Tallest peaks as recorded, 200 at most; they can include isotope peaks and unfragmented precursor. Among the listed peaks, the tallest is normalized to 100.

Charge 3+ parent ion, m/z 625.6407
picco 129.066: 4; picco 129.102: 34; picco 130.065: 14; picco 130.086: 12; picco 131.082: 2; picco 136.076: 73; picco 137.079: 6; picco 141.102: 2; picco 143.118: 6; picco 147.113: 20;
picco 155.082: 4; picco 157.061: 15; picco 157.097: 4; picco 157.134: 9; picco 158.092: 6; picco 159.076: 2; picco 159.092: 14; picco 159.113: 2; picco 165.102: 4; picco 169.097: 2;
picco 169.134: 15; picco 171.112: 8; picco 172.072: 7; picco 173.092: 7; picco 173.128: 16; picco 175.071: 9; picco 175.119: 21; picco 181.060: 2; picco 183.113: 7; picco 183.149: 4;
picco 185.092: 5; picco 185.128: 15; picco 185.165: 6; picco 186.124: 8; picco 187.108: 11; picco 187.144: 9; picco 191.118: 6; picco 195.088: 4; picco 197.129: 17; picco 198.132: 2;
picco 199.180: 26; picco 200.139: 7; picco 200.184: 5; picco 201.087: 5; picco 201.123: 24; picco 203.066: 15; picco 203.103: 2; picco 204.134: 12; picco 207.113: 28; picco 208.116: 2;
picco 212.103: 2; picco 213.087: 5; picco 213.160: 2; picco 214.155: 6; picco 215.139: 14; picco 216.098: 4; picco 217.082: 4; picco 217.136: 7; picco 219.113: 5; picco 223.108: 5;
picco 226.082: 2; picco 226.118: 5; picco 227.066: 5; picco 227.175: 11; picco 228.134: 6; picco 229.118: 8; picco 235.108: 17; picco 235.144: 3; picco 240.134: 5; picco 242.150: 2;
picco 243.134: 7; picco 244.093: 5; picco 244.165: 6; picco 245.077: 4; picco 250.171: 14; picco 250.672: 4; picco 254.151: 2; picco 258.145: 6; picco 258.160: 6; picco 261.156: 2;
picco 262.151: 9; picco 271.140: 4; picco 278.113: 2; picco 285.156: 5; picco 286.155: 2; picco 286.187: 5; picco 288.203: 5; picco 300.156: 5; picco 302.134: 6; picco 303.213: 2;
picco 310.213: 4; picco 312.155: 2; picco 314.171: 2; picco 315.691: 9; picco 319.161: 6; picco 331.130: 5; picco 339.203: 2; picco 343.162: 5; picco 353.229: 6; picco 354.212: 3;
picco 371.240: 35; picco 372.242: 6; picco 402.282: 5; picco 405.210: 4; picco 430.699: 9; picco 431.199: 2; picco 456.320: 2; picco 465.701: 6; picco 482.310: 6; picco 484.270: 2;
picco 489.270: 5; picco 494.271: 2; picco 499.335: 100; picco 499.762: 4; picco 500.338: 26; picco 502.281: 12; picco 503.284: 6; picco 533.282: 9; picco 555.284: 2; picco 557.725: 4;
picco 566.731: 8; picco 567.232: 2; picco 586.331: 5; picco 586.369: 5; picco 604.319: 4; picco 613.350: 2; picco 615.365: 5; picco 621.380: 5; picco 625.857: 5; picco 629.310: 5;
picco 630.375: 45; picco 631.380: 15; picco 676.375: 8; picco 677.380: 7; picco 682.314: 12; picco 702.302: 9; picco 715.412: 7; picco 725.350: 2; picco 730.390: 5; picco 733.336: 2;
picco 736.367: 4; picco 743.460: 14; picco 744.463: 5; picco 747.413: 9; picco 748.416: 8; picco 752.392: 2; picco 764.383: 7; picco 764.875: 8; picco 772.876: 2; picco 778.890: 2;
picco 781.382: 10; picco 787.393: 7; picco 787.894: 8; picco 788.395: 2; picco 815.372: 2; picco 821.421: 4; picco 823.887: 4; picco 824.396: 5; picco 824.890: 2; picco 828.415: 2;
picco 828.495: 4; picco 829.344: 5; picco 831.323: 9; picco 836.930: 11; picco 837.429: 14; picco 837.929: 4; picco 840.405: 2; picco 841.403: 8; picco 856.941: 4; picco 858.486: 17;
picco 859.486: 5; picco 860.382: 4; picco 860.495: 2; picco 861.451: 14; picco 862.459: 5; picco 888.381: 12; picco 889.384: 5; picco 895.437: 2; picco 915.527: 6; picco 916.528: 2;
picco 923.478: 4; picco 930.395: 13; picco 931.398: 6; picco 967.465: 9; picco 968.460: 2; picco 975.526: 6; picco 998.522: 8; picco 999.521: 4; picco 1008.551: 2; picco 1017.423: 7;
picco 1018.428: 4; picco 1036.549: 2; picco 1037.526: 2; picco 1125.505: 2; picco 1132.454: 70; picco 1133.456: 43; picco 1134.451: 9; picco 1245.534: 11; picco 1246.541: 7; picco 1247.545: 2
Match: SDVERDWEDIMPVRK (0.50); SDVERDWEDLMPVRK (0.50)
Leucine and isoleucine cannot be told apart here.
Fragment assignments for the leading candidate: [(147.11, "y1 +K"), (303.21, "y2 +R"), (402.28, "y3 +V"), (499.34, "y4 +P"), (250.17, "y4++"), (630.38, "y5 +M"), (315.69, "y5++"), (743.46, "y6 +I"), (858.49, "y7 +D"), (494.27, "y8++ +E"), (787.39, "y12++"), (836.93, "y13++ +V"), (203.07, "b2 +SD"), (302.13, "b3 +V"), (702.30, "b6 +ERD"), (888.38, "b7 +W"), (1017.42, "b8 +E"), (1132.45, "b9 +D"), (566.73, "b9++"), (1245.53, "b10 +I"), (129.10, "y1-H2O"), (130.09, "y1-NH3"), (286.19, "y2-NH3"), (482.31, "y4-NH3"), (613.35, "y5-NH3"), (828.42, "y13-NH3++"), (557.73, "b9-H2O++"), (175.07, "a2"), (353.23, "PVR internal"), (484.27, "MPVR internal"), (159.09, "immonium W"), (250.67, "y4++ isotope"), (500.34, "y4 isotope"), (567.23, "b9++ isotope"), (631.38, "y5 isotope"), (744.46, "y6 isotope"), (787.89, "y12++ isotope"), (788.40, "y12++ 2nd isotope"), (837.43, "y13++ isotope"), (837.93, "y13++ 2nd isotope"), (859.49, "y7 isotope"), (860.50, "y7 2nd isotope"), (889.38, "b7 isotope"), (1018.43, "b8 isotope"), (1133.46, "b9 isotope"), (1134.45, "b9 2nd isotope"), (1246.54, "b10 isotope"), (1247.55, "b10 2nd isotope")]

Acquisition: Enzyme: trypsin. Measured on Q Exactive (HCD).